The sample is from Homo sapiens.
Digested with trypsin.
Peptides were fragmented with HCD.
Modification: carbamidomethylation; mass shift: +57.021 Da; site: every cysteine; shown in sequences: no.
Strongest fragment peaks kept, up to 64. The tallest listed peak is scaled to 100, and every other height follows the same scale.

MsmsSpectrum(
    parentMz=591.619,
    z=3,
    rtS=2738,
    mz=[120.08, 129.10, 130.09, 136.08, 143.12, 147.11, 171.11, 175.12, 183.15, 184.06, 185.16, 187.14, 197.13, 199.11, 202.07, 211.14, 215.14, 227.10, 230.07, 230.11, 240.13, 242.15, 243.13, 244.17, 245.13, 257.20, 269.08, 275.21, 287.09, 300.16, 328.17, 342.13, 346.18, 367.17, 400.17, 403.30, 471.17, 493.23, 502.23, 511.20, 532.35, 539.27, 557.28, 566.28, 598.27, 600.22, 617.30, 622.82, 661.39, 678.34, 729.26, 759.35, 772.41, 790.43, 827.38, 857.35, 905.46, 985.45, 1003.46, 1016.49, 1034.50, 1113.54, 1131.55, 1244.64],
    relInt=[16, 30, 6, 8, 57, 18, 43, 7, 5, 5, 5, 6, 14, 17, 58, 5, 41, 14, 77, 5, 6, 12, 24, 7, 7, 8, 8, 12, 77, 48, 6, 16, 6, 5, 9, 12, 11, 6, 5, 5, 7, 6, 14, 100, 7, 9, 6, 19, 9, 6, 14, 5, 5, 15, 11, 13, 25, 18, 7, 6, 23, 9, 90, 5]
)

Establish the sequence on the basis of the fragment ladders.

In neutral form, the 3+ precursor at m/z 591.619 has a mass of 1771.835 Da.

In the y series, reading runs from the C-terminus and begins at water plus a proton (19.018):
y1 147.11: +128.09 = K
y2 275.21: +128.10 = K
y3 403.30: +128.09 = K
y4 532.35: +129.05 = E
y5 661.39: +129.04 = E
y6 790.43: +129.04 = E
y7 905.46: +115.03 = D
y8 1034.50: +129.04 = E
y9 1131.55: +97.05 = P
y10 1244.64: +113.09 = L/I
MH+ - last y ion: 528.20 = a gap that this step does not resolve

b ions, from the N-terminus, starting at a proton (1.007):
b(n) 287.09: +286.08 = a gap that this step does not resolve
b(n) 400.17: +113.08 = L/I

From b 400.17, y 1244.64 and the neutral mass: 129.04 = E

Reading, N- to C-terminus: [gap 286.08]LELPEDEEEKKK (unresolved stretches are given as masses). Any L could be I.

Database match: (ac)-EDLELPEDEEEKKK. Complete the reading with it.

The gap of 286.08 is (ac)-ED, calculated 286.080.
Whole peptide: calculated 1771.836 Da, measured 1771.835.

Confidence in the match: 0.99
Annotated peaks:
129.10: y1-18
130.09: y1-17
147.11: y1
183.15: internal LP-28
199.11: internal PE-28
211.14: internal LP
215.14: internal LE-28
227.10: internal PE
243.13: internal LE
257.20: y2-18
269.08: b2-18
275.21: y2
287.09: b2
342.13: internal PED
400.17: b3
403.30: y3
471.17: internal PEDE
511.20: b4-18
532.35: y4
557.28: y9-18(2+)
566.28: y9(2+)
600.22: internal PEDEE
622.82: y10(2+)
661.39: y5
678.34: y11-18(2+)
729.26: internal PEDEEE
790.43: y6
905.46: y7
1016.49: y8-18
1034.50: y8
1113.54: y9-18
1131.55: y9
1244.64: y10